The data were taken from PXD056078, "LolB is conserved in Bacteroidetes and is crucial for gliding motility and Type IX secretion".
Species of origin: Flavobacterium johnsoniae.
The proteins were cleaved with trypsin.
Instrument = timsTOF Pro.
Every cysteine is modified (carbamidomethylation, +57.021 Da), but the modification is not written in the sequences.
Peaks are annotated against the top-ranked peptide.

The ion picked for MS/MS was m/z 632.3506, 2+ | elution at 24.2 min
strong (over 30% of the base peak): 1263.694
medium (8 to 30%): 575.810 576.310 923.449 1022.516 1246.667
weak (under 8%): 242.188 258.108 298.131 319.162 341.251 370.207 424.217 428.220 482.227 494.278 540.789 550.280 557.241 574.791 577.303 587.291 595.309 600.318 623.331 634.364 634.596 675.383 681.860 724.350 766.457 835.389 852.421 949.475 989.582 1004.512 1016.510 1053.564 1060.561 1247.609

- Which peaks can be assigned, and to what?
  319.162 -> y3; 482.227 -> y4; 595.309 -> y5; 724.350 -> y6; 852.421 -> y7; 923.449 -> y8; 1022.516 -> y9; 575.810 -> y10²⁺; 242.188 -> b2; 341.251 -> b3; 1060.561 -> b9; 577.303 -> y5-H2O; 835.389 -> y7-NH3; 1004.512 -> y9-H2O; 1263.694 -> p

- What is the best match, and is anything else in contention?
  LKVAQELYDGK 99%

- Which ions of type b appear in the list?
  b2, b3 and b9.

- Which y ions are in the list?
  y3, y4, y5, y6, y7, y8, y9 and y10.

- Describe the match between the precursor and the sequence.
  Since the calculated m/z is 632.3508, the error works out to -0.3 ppm.